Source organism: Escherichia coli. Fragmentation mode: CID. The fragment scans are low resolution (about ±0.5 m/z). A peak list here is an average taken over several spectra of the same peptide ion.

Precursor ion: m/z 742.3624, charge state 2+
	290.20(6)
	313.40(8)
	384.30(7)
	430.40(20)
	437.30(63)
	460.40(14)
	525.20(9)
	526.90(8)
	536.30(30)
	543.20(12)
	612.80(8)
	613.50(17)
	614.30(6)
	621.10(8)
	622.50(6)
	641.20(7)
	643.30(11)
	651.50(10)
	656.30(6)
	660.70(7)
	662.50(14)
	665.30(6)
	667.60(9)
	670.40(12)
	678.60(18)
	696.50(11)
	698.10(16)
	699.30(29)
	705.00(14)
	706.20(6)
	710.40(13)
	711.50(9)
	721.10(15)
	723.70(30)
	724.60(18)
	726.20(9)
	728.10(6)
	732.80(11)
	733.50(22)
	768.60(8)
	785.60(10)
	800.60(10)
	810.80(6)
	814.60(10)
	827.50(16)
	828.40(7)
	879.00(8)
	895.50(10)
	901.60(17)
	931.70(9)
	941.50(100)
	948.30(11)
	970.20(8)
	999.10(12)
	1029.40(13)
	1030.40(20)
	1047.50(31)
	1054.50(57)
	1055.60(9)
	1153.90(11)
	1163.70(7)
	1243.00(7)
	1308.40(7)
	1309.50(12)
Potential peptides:
* GASDVINQYVFDR (99%)
Mods: none
Elemental formula: C65H98N18O22
Theoretical neutral mass: 1482.7103 Da
Intensity explained: 51%
Cleavages seen: 9 of 12
Source protein: p-aminobenzoyl-glutamate hydrolase subunit A (abgA, P77357)
Position in protein: 302-314
Species: Escherichia coli
Annotation: 290.20 = y2+ +DR, 437.30 = y3+ +F, 536.30 = y4+ +V, 699.30 = y5+ +Y, 827.50 = y6+ +Q, 941.50 = y7+ +N, 1054.50 = y8+ +I, 678.60 = y11++ +SDV, 430.40 = b5+, 543.20 = b6+ +I, 948.30 = b9+ +NQY, 1047.50 = b10+ +V, 1309.50 = b12+ +FD, 525.20 = b6-H2O+, 1029.40 = b10-H2O+, 1030.40 = b10-NH3+, 733.50 = parent-H2O++, 828.40 = y6+ M+1, 1055.60 = y8+ M+1